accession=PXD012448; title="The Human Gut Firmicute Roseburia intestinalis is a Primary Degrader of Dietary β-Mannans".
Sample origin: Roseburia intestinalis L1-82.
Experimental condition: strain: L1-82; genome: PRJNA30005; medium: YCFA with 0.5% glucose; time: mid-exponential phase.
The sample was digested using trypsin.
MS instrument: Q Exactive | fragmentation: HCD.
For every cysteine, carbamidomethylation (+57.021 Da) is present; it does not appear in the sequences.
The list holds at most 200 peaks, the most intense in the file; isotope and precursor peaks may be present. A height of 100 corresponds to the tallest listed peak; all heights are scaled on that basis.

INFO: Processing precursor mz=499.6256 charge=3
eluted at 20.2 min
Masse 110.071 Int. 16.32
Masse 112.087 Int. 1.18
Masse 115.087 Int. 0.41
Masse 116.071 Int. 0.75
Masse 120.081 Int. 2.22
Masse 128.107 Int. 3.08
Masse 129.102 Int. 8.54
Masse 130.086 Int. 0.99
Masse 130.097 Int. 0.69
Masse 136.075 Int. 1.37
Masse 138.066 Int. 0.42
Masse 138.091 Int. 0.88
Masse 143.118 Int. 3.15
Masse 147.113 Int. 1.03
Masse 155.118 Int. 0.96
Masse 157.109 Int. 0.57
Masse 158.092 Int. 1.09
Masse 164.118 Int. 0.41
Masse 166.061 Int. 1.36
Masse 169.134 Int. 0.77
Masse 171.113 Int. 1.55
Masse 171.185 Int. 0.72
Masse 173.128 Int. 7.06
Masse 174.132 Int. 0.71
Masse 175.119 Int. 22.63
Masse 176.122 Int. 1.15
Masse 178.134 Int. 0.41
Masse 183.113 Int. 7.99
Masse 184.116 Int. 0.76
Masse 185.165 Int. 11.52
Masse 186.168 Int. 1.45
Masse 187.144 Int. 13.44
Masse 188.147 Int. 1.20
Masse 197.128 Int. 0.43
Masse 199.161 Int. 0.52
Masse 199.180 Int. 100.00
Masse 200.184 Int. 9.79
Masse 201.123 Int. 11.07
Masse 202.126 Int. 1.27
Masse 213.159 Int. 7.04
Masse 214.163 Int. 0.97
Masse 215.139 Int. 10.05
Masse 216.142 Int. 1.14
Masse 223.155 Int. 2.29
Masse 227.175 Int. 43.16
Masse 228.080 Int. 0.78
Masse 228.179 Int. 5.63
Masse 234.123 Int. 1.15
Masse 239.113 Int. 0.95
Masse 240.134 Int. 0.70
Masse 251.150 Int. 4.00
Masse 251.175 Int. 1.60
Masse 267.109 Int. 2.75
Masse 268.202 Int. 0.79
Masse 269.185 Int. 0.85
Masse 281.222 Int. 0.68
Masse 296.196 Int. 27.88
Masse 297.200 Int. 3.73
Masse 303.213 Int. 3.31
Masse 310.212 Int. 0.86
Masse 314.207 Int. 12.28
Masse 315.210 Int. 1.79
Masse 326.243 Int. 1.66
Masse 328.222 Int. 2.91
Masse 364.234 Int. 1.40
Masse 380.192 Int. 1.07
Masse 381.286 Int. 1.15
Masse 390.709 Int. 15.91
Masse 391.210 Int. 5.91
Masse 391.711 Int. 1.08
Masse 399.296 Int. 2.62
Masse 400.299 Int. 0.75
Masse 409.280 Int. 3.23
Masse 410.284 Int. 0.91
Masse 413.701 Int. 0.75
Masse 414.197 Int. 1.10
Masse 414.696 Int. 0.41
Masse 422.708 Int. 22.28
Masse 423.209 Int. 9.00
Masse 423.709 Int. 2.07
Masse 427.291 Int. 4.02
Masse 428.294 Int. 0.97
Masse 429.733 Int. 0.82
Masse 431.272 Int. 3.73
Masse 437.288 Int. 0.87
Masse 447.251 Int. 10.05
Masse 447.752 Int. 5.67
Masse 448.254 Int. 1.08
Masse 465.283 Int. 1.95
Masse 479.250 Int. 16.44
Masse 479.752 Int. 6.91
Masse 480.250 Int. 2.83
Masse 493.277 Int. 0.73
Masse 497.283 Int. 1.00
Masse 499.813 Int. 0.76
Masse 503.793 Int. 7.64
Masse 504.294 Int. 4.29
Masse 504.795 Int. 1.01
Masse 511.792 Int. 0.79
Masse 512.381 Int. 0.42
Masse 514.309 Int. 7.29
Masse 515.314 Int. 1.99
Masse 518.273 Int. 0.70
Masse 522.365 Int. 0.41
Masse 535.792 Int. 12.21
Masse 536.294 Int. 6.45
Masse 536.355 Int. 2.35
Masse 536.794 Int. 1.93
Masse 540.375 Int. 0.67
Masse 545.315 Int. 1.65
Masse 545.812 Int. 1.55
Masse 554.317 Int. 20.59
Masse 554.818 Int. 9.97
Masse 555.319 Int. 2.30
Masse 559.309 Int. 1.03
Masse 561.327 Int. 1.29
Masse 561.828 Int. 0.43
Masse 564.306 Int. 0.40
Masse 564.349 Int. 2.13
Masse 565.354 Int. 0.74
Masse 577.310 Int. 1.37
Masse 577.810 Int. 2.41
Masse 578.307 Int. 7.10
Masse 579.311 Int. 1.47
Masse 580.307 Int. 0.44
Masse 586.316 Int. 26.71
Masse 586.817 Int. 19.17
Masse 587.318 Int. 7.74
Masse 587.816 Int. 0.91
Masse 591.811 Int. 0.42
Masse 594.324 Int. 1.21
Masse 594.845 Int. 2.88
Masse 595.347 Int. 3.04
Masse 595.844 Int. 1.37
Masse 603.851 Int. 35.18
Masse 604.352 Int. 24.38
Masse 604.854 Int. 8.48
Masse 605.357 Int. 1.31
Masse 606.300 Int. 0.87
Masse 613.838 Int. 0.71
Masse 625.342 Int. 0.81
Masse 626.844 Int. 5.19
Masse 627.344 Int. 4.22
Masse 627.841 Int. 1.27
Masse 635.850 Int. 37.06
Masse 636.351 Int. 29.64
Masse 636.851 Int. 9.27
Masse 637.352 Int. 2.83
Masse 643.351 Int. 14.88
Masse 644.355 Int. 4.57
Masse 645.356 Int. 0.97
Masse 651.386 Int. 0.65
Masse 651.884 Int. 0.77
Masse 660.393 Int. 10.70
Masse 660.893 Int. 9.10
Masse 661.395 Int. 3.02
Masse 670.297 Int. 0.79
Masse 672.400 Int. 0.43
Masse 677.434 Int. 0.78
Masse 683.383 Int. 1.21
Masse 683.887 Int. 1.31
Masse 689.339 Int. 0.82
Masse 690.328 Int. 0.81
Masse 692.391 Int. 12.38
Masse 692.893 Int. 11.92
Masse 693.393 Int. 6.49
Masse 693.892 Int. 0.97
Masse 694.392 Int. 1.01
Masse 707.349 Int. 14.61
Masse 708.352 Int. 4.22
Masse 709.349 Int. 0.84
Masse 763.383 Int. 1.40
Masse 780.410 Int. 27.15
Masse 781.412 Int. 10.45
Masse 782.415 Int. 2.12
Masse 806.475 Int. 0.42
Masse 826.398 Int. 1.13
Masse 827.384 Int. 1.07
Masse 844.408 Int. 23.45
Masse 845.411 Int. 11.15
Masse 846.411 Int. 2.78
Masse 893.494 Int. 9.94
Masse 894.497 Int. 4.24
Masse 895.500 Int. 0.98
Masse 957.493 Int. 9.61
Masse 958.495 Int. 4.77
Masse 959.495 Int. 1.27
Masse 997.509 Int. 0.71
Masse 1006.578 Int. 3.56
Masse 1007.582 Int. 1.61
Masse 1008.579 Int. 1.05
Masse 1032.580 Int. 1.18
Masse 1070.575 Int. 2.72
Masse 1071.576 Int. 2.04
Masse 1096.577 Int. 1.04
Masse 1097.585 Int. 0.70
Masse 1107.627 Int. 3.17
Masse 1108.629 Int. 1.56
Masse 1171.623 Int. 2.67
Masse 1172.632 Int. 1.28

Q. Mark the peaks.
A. {"175.119": "y1 +R", "303.213": "y2 +K", "431.272": "y3 +Q", "578.307": "y4 +M[+15.9949]", "707.349": "y5 +E", "844.408": "y6 +H", "422.708": "y6^2", "957.493": "y7 +L", "479.250": "y7^2", "1070.575": "y8 +L", "535.792": "y8^2", "1171.623": "y9 +T", "586.316": "y9^2", "391.210": "y9^3", "635.850": "y10^2 +V", "692.391": "y11^2 +L", "227.175": "b2 +IL", "326.243": "b3 +V", "427.291": "b4 +T", "540.375": "b5 +L", "157.109": "y1-H2O", "158.092": "y1-NH3", "514.309": "y4-CH4SO", "643.351": "y5-CH4SO", "689.339": "y5-H2O", "690.328": "y5-NH3", "780.410": "y6-CH4SO", "826.398": "y6-H2O", "827.384": "y6-NH3", "390.709": "y6-CH4SO^2", "413.701": "y6-H2O^2", "414.197": "y6-NH3^2", "893.494": "y7-CH4SO", "447.251": "y7-CH4SO^2", "1006.578": "y8-CH4SO", "503.793": "y8-CH4SO^2", "1107.627": "y9-CH4SO", "554.317": "y9-CH4SO^2", "577.310": "y9-H2O^2", "603.851": "y10-CH4SO^2", "626.844": "y10-H2O^2", "660.393": "y11-CH4SO^2", "683.383": "y11-H2O^2", "409.280": "b4-H2O", "522.365": "b5-H2O", "199.180": "a2", "399.296": "a4", "512.381": "a5", "173.128": "internal VT-CO", "183.113": "internal VT-H2O", "185.165": "internal LV-CO", "187.144": "internal TL-CO", "197.128": "internal TL-H2O", "201.123": "internal VT", "213.159": "internal LV", "215.139": "internal TL", "223.155": "internal LH-CO", "239.113": "internal HE-CO", "251.150": "internal LH", "267.109": "internal HE", "296.196": "internal LVT-H2O", "310.212": "internal TLL-H2O", "314.207": "internal LVT", "328.222": "internal TLL", "364.234": "internal LLH", "380.192": "internal LHE", "465.283": "internal TLLH", "493.277": "internal LLHE", "110.071": "imm(H)", "112.087": "imm(R-NH3)", "174.132": "internal VT-CO+i", "176.122": "y1+i", "184.116": "internal VT-H2O+i", "186.168": "internal LV-CO+i", "188.147": "internal TL-CO+i", "200.184": "a2+i", "202.126": "internal VT+i", "214.163": "internal LV+i", "216.142": "internal TL+i", "228.179": "b2+i", "297.200": "internal LVT-H2O+i", "315.210": "internal LVT+i", "400.299": "a4+i", "410.284": "b4-H2O+i", "414.696": "y6-NH3^2+i", "423.209": "y6^2+i", "423.709": "y6^2+2i", "428.294": "b4+i", "447.752": "y7-CH4SO^2+i", "448.254": "y7-CH4SO^2+2i", "479.752": "y7^2+i", "480.250": "y7^2+2i", "504.294": "y8-CH4SO^2+i", "504.795": "y8-CH4SO^2+2i", "515.314": "y4-CH4SO+i", "536.294": "y8^2+i", "536.794": "y8^2+2i", "554.818": "y9-CH4SO^2+i", "555.319": "y9-CH4SO^2+2i", "579.311": "y4+i", "586.817": "y9^2+i", "587.318": "y9^2+2i", "587.816": "y9^2+3i", "604.352": "y10-CH4SO^2+i", "604.854": "y10-CH4SO^2+2i", "605.357": "y10-CH4SO^2+3i", "627.344": "y10-H2O^2+i", "627.841": "y10-H2O^2+2i", "636.351": "y10^2+i", "636.851": "y10^2+2i", "637.352": "y10^2+3i", "644.355": "y5-CH4SO+i", "645.356": "y5-CH4SO+2i", "660.893": "y11-CH4SO^2+i", "661.395": "y11-CH4SO^2+2i", "683.887": "y11-H2O^2+i", "692.893": "y11^2+i", "693.393": "y11^2+2i", "693.892": "y11^2+3i", "708.352": "y5+i", "781.412": "y6-CH4SO+i", "782.415": "y6-CH4SO+2i", "845.411": "y6+i", "846.411": "y6+2i", "894.497": "y7-CH4SO+i", "895.500": "y7-CH4SO+2i", "958.495": "y7+i", "959.495": "y7+2i", "1007.582": "y8-CH4SO+i", "1008.579": "y8-CH4SO+2i", "1071.576": "y8+i", "1108.629": "y9-CH4SO+i", "1172.632": "y9+i"}

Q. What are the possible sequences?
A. ILVTLLHEM[+15.9949]QKR (very high, 99%)